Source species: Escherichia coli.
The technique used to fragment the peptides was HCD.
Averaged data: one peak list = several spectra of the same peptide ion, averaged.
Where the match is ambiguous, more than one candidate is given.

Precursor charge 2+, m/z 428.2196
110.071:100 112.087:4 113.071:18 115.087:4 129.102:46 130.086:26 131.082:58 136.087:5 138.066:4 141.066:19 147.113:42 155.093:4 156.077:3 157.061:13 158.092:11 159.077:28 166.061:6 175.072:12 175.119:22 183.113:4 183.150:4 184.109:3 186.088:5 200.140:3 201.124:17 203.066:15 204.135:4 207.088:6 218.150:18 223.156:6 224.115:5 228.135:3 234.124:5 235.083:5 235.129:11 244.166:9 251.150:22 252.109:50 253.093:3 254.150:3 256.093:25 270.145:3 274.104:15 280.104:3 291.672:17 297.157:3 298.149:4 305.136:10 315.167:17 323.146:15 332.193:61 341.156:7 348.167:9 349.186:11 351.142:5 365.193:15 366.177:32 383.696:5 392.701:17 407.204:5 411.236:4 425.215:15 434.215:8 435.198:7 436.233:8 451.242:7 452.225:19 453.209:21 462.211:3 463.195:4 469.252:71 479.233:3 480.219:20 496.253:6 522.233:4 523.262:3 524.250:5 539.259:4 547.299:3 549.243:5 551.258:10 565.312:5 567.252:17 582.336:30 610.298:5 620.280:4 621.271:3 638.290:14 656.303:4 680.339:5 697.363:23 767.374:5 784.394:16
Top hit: ASDLHNAK
Conf.: near certain
Modified residues: none
Chemical formula: C35H58N12O13
Source protein: Aspartate carbamoyltransferase catalytic subunit (pyrB, P0A786)
Residues the ladder does not order: none
Peak annotations: 110.071: imm(H); 129.102: y1-H2O; 130.086: y1-NH3; 131.082: a2; 141.066: b2-H2O; 147.113: y1; 158.092: NA-CO internal; 159.077: b2; 175.072: SD-CO internal; 186.088: NA internal; 200.140: y2-H2O; 201.124: y2-NH3; 203.066: SD internal; 218.150: y2; 223.156: LH-CO internal; 224.115: HN-CO internal; 235.129: y4^2; 251.150: LH internal; 252.109: HN internal; 256.093: b3-H2O; 274.104: b3; 291.672: y5^2; 315.167: y3-NH3; 323.146: HNA internal; 332.193: y3; 349.186: y6^2; 365.193: LHN internal; 366.177: DLH internal; 383.696: y7-H2O^2; 392.701: y7^2; 436.233: LHNA internal; 451.242: y4-H2O; 452.225: y4-NH3; 453.209: SDLH internal; 469.252: y4; 480.219: DLHN internal; 496.253: a5; 524.250: b5; 565.312: y5-NH3; 582.336: y5; 610.298: a6; 620.280: b6-H2O; 638.290: b6; 680.339: y6-NH3; 697.363: y6; 767.374: y7-NH3; 784.394: y7